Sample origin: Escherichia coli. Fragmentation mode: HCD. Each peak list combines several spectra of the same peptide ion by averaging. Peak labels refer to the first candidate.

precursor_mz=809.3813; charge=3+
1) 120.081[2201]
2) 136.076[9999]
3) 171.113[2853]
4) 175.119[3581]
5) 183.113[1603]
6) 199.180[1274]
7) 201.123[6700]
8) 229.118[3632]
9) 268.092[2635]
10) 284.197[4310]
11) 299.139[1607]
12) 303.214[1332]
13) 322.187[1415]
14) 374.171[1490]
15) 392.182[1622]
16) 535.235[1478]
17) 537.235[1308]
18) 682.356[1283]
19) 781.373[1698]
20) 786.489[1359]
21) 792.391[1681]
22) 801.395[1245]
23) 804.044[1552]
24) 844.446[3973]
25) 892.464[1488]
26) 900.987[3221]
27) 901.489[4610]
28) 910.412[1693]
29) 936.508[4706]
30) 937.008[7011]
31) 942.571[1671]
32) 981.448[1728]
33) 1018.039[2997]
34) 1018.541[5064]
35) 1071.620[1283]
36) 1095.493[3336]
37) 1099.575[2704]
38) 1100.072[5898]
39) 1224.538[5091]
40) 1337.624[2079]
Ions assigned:
175.12,y1 +R
303.21,y2 +K
892.46,y7
120.08,imm. F
Likeliest peptide: NSIENHFDTSFELEAM(+15.99)LEKR (weak)